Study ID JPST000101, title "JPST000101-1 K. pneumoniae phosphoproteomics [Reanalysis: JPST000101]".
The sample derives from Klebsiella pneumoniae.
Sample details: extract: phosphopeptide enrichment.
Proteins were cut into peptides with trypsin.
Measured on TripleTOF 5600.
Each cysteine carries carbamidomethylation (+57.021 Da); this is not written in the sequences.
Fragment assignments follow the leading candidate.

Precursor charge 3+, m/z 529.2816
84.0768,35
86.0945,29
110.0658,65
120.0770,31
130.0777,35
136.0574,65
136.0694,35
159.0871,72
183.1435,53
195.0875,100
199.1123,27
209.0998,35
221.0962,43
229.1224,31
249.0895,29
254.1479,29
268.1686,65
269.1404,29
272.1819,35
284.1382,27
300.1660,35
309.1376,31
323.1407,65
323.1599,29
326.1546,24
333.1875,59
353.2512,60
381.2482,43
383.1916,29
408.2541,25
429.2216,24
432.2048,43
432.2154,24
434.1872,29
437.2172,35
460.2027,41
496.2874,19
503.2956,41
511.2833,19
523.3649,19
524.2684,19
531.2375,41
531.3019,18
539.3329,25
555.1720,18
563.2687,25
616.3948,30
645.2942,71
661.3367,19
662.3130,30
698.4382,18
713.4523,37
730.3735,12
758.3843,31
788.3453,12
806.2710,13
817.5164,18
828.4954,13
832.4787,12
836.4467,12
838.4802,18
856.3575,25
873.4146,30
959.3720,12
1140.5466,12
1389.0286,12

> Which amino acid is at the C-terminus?
K, lysine.

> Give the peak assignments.
86.0945 = immonium L/I, 195.0875 = b2, 323.1407 = b3, 333.1875 = y2, 381.2482 = internal PLGL, 383.1916 = internal DPLG, 432.2048 = a4, 460.2027 = b4, 503.2956 = y4, 531.2375 = b5, 645.2942 = b6, 730.3735 = a7, 758.3843 = b7, 856.3575 = b8-NH3, 1140.5466 = b11

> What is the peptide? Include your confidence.
GHQHANLDPLGLWK
Estimated probability: 0.99
Other contenders: none